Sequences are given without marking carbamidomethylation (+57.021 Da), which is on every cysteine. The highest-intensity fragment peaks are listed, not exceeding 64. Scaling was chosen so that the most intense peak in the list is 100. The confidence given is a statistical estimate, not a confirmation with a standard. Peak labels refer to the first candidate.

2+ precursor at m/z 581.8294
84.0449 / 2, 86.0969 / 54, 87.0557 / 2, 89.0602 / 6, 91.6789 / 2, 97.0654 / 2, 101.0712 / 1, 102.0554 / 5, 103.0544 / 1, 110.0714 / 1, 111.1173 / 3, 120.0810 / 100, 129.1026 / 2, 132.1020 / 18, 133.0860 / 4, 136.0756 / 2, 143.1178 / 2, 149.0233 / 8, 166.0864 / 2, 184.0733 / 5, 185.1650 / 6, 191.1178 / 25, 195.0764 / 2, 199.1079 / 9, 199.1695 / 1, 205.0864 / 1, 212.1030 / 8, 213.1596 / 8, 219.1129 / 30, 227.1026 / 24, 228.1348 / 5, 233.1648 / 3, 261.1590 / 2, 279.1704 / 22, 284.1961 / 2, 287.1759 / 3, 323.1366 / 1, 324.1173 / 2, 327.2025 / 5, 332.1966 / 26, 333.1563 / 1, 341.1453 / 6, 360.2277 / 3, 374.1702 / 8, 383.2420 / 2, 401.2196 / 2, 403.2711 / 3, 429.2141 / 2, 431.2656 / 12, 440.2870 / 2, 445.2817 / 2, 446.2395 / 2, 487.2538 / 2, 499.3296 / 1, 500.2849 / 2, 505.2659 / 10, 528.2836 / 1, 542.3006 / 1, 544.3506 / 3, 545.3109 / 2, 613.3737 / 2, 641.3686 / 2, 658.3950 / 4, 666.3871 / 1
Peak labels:
132.10,y(1) +L
279.17,y(2) +F
505.27,y(4) +PE
219.11,b(2) +AF
332.20,b(3) +I
431.27,b(4) +V
544.35,b(5) +L
658.40,b(6) +N
261.16,y(2)-H2O
487.25,y(4)-H2O
641.37,b(6)-NH3
191.12,a(2)
403.27,a(4)
185.17,internal-IV-CO
199.11,internal-PE-CO
212.10,internal-NP
213.16,internal-IV
227.10,internal-PE
228.13,internal-LN
323.14,internal-NPE-H2O
327.20,internal-VLN
341.15,internal-NPE
360.23,internal-FIV
374.17,internal-PEF
440.29,internal-IVLN
84.04,E-H2O immonium
86.10,L/I immonium
87.06,N immonium
102.06,E immonium
120.08,F immonium
Proposed sequence: AFIVLNPEFL
Match confidence: almost certain, 99%
Formula: C58H87N11O14 | Theoretical neutral mass: 1161.6434 Da | Precursor mass error: +0.7 ppm | Intensity explained: 83% | Bond coverage: 7 of 9 | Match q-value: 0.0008 | Specificity: one end was not made by the enzyme | Residues the ladder does not order: A1-F2, P7-E8

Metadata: Conditions of this sample: genotype: wild type; material: liver. Digestion: trypsin. Peptide fragmentation: HCD.